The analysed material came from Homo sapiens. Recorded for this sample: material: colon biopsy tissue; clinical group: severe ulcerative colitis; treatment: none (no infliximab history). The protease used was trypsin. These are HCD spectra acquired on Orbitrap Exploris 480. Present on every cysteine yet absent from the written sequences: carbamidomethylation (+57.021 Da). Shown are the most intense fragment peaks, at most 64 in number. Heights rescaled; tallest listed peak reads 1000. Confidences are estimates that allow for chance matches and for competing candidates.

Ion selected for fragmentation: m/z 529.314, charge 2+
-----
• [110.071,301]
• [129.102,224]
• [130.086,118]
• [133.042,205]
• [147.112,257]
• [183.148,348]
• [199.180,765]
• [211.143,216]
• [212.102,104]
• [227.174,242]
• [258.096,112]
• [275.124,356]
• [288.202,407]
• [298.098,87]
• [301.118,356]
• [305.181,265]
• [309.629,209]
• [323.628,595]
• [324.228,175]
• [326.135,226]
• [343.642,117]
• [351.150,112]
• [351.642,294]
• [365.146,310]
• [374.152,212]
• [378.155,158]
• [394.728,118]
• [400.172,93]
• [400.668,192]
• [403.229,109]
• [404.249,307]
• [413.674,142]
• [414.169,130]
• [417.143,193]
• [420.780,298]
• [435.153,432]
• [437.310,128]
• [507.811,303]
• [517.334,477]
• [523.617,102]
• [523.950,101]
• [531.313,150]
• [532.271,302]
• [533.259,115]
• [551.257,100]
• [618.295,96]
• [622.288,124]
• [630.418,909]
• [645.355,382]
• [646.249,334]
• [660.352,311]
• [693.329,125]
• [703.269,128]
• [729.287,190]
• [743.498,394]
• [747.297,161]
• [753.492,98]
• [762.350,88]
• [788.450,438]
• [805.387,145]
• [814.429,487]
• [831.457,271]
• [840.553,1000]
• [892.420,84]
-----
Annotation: 147.112 y1 +K; 531.313 y5; 660.352 y6 +E; 831.457 y7 +K[Carbamyl]; 227.174 b2 +LI; 129.102 y1-H2O; 130.086 y1-NH3; 814.429 y7-NH3; 199.180 a2
Candidate sequences: {"LIK[Carbamyl]EGDIVK": 0.35, "ILK[Carbamyl]EGDLVK": 0.35}
Leucine and isoleucine cannot be told apart here.
Precursor neutral mass: 1056.613 Da